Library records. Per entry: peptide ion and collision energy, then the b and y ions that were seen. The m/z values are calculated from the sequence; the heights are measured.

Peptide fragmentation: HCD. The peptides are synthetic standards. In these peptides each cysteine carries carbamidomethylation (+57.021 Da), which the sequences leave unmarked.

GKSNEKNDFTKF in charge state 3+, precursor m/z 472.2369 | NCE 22
166.086[43] "y1", 186.124[35] "b2", 273.156[2] "b3", 294.181[8] "y2"
322.672[4] "b6 2+", 379.693[8] "b7 2+", 386.187[6] "y6 2+", 387.199[2] "b4"
395.229[8] "y3", 437.207[25] "b8 2+", 450.235[5] "y7 2+", 510.741[5] "b9 2+"
514.756[2] "y8 2+", 516.241[7] "b5", 542.297[13] "y4", 561.265[12] "b10 2+"
571.777[7] "y9 2+", 615.293[100] "y10 2+", 625.312[37] "b11 2+", 644.336[7] "b6"
657.324[8] "y5", 771.367[8] "y6", 1020.474[1] "b9", 1121.522[4] "b10"

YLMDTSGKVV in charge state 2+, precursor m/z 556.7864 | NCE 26
118.086[7] "y1", 217.155[7] "y2", 277.155[62] "b2", 345.250[2] "y3"
402.271[5] "y4", 408.195[3] "b3", 418.713[6] "y8 2+", 448.713[3] "b8 2+"
475.255[2] "y9 2+", 489.303[8] "y5", 498.247[3] "b9 2+", 523.222[5] "b4"
590.351[17] "y6", 624.270[3] "b5", 705.378[33] "y7", 711.302[2] "b6"
768.323[2] "b7", 836.418[100] "y8", 896.418[11] "b8", 949.502[12] "y9"
995.487[12] "b9"

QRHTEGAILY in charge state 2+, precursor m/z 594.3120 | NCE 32
182.081[19] "y1", 285.167[3] "b2", 295.165[23] "y2", 326.662[3] "b5 2+"
355.172[27] "b6 2+", 390.691[100] "b7 2+", 422.226[2] "b3", 447.233[29] "b8 2+"
503.775[5] "b9 2+", 523.274[1] "b4", 652.316[6] "b5", 709.338[5] "b6"
780.375[71] "b7", 893.459[49] "b8", 1006.543[8] "b9"

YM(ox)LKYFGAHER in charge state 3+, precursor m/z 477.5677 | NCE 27
175.119[12] "y1", 221.114[33] "y3 2+", 256.632[11] "y4 2+", 285.143[19] "y5 2+"
304.162[17] "y2", 311.106[33] "b2", 358.677[13] "y6 2+", 424.190[9] "b3"
431.712[1] "b6 2+", 440.209[25] "y7 2+", 441.220[44] "y3", 460.223[3] "b7 2+"
495.741[6] "b8 2+", 504.257[47] "y8 2+", 512.258[17] "y4", 552.285[8] "b4"
560.799[100] "y9 2+", 564.271[3] "b9 2+", 569.279[68] "y5", 628.792[2] "b10 2+"
634.316[67] "y10 2+", 715.348[9] "b5", 716.347[37] "y6", 862.417[4] "b6"
879.411[56] "y7", 919.438[5] "b7", 990.475[4] "b8", 1007.506[5] "y8"

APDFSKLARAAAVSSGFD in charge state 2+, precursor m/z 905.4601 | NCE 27
169.097[7] "b2", 281.113[28] "y2", 284.124[22] "b3", 338.135[12] "y3"
425.167[21] "y4", 431.193[15] "b4", 512.199[53] "y5", 518.225[12] "b5"
564.812[11] "b11 2+", 600.330[39] "b12 2+", 611.267[18] "y6", 646.320[16] "b6"
649.864[85] "b13 2+", 682.304[11] "y7", 693.380[51] "b14 2+", 736.896[40] "b15 2+"
753.341[6] "y8", 759.404[21] "b7", 763.902[29] "y15 2+", 765.407[67] "b16 2+"
821.415[25] "y16 2+", 824.378[4] "y9", 830.441[12] "b8", 838.941[100] "b17 2+"
869.942[40] "y17 2+", 980.480[20] "y10", 986.542[13] "b9", 1051.517[39] "y11"
1057.579[9] "b10", 1128.616[31] "b11", 1164.601[41] "y12", 1199.653[29] "b12"
1292.696[16] "y13", 1298.722[64] "b13", 1379.728[19] "y14", 1385.754[8] "b14"
1526.796[8] "y15", 1529.807[9] "b16", 1641.823[6] "y16"

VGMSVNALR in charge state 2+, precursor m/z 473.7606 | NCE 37
157.097[18] "b2", 175.119[32] "y1", 288.138[2] "b3", 288.203[6] "y2"
359.240[10] "y3", 375.170[2] "b4", 473.283[44] "y4", 572.352[34] "y5"
659.383[100] "y6", 772.402[2] "b8", 790.424[27] "y7", 847.445[97] "y8"

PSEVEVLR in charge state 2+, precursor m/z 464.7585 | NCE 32
175.119[25] "y1", 185.092[13] "b2", 288.203[5] "y2", 314.135[9] "b3"
387.271[10] "y3", 413.203[2] "b4", 516.314[21] "y4", 542.246[2] "b5"
615.382[28] "y5", 744.425[37] "y6", 831.457[100] "y7"

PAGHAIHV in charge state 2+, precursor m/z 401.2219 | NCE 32
118.086[7] "y1", 169.097[25] "b2", 217.611[2] "b5 2+", 226.119[8] "b3"
255.145[100] "y2", 288.666[15] "y5 2+", 317.177[16] "y6 2+", 342.682[15] "b7 2+"
352.696[17] "y7 2+", 363.178[19] "b4", 368.229[18] "y3", 434.215[85] "b5"
439.266[19] "y4", 547.299[36] "b6", 576.325[8] "y5", 633.347[23] "y6"
684.358[4] "b7", 704.384[29] "y7"

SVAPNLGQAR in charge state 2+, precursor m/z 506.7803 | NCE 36
175.119[9] "y1", 187.108[68] "b2", 246.156[4] "y2", 258.145[8] "b3"
374.215[4] "y3", 378.212[45] "y7 2+", 413.730[4] "y8 2+", 431.236[44] "y4"
544.320[38] "y5", 658.363[63] "y6", 755.416[100] "y7", 826.453[45] "y8"

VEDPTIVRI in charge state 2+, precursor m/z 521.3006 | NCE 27
229.118[52] "b2", 288.203[5] "y2", 301.205[1] "y5 2+", 344.145[32] "b3"
349.732[38] "y6 2+", 387.271[13] "y3", 407.245[13] "y7 2+", 500.355[8] "y4"
601.403[12] "y5", 655.330[2] "b6", 698.456[100] "y6", 813.483[83] "y7"
942.525[18] "y8"

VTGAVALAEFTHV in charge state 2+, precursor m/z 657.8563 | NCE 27
201.123[34] "b2", 255.145[18] "y2", 258.145[12] "b3", 329.182[71] "b4"
356.193[10] "y3", 428.250[23] "b5", 493.769[2] "y9 2+", 499.287[12] "b6"
503.261[13] "y4", 599.317[3] "b12 2+", 608.322[5] "y12 2+", 612.372[9] "b7"
632.304[22] "y5", 683.409[3] "b8", 703.341[54] "y6", 812.451[1] "b9"
816.425[48] "y7", 887.462[100] "y8", 986.531[45] "y9", 1057.568[6] "y10"
1114.589[48] "y11", 1215.637[8] "y12"

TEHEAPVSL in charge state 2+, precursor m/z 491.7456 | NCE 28
110.071[2] "imm(H)", 132.102[38] "y1", 219.134[100] "y2", 333.148[23] "b6 2+"
368.156[9] "b3", 382.682[3] "b7 2+", 415.255[4] "y4", 426.198[11] "b8 2+"
497.199[22] "b4", 568.236[68] "b5", 665.289[15] "b6", 764.357[42] "b7"
851.389[12] "b8"

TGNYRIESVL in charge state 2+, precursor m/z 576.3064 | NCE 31
132.102[39] "y1", 159.076[15] "b2", 231.170[11] "y2", 273.119[5] "b3"
417.709[5] "b7 2+", 461.225[6] "b8 2+", 592.284[10] "b5", 705.368[9] "b6"
716.430[9] "y6", 834.410[45] "b7", 879.493[12] "y7", 921.442[100] "b8"
993.536[21] "y8", 1020.511[47] "b9", 1050.558[9] "y9"